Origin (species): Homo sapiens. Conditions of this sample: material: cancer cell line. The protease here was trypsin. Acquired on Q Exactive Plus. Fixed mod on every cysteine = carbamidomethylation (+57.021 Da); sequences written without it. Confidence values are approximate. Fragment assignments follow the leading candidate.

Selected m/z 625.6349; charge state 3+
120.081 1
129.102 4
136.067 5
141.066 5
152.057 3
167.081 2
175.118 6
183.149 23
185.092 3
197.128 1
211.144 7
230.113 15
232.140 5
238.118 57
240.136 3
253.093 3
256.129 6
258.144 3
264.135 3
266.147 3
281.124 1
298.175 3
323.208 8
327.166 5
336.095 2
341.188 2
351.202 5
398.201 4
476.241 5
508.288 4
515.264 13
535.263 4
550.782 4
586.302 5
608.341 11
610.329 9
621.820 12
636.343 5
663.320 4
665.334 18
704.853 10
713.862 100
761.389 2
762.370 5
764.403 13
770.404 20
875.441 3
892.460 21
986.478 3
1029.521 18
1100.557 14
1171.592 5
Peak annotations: {"175.118": "y1 +R", "232.140": "y2 +G", "508.288": "y4 +LY", "636.343": "y5 +Q", "764.403": "y6 +Q", "892.460": "y7 +Q", "1029.521": "y8 +H", "515.264": "y8²⁺", "1100.557": "y9 +A", "550.782": "y9²⁺", "1171.592": "y10 +A", "586.302": "y10²⁺", "621.820": "y11²⁺ +A", "665.334": "y12²⁺ +S", "713.862": "y13²⁺ +P", "770.404": "y14²⁺ +L", "336.095": "b3 +S[Phospho]AP", "875.441": "y7-NH3", "704.853": "y13-H2O²⁺", "141.066": "b2-H3PO4", "238.118": "b3-H3PO4", "351.202": "b4-H3PO4", "167.081": "PS-H2O internal", "183.149": "PL-CO internal", "185.092": "PS internal", "211.144": "PL internal", "230.113": "SAA internal", "256.129": "PSA internal", "298.175": "LPS internal", "327.166": "PSAA internal", "398.201": "PSAAA internal", "535.263": "PSAAAH internal"}
Rank 1: S[Phospho]APLPSAAAHQQQLYGR - near certain
PTMs: phosphorylation on S1; Molecular formula: C78H124N25O27P; Theoretical neutral mass: 1873.8836 Da; Intensity explained: 84%; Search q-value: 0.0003; Observed mass: 1873.883 Da